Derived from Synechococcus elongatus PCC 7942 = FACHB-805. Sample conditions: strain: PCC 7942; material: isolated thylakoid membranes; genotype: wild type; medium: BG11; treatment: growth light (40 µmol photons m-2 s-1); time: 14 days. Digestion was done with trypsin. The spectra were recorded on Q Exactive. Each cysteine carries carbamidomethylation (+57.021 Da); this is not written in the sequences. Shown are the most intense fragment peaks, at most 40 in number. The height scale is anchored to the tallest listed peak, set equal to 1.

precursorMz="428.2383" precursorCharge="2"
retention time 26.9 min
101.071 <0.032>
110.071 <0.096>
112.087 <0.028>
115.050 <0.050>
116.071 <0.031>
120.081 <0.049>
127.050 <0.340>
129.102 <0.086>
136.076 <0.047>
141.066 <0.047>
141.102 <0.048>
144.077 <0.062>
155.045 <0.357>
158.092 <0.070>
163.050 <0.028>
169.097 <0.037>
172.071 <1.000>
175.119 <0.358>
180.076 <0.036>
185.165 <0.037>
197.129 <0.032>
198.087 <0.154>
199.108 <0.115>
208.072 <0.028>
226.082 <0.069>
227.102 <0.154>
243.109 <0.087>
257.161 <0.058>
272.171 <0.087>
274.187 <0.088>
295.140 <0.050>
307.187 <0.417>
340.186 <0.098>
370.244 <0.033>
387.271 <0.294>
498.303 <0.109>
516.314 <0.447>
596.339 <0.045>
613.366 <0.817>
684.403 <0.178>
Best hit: GNAPELVR
ID confidence: 99%
Next best: n/a
Theoretical neutral mass: 854.4610 Da
Error: +1.2 ppm
Matched intensity: 80%
Backbone bonds with an ion: 6 of 7
From protein: Protein Thf1 (thf1, Q31MY4)
Residues: 121-128
Species: Synechococcus elongatus
What each peak is:
101.071 <0.032> [?]
110.071 <0.096> [?]
112.087 <0.028> [immonium R-NH3]
115.050 <0.050> [?]
116.071 <0.031> [?]
120.081 <0.049> [?]
127.050 <0.340> [?]
129.102 <0.086> [?]
136.076 <0.047> [?]
141.066 <0.047> [?]
141.102 <0.048> [internal AP-CO]
144.077 <0.062> [a2]
155.045 <0.357> [b2-NH3]
158.092 <0.070> [y1-NH3]
163.050 <0.028> [?]
169.097 <0.037> [internal AP]
172.071 <1.000> [b2]
175.119 <0.358> [y1]
180.076 <0.036> [?]
185.165 <0.037> [?]
197.129 <0.032> [?]
198.087 <0.154> [?]
199.108 <0.115> [internal PE-CO]
208.072 <0.028> [?]
226.082 <0.069> [b3-NH3]
227.102 <0.154> [internal PE]
243.109 <0.087> [b3]
257.161 <0.058> [y2-NH3]
272.171 <0.087> [?]
274.187 <0.088> [y2]
295.140 <0.050> [?]
307.187 <0.417> [y5++]
340.186 <0.098> [internal PEL]
370.244 <0.033> [y3-NH3]
387.271 <0.294> [y3]
498.303 <0.109> [y4-H2O]
516.314 <0.447> [y4]
596.339 <0.045> [y5-NH3]
613.366 <0.817> [y5]
684.403 <0.178> [y6]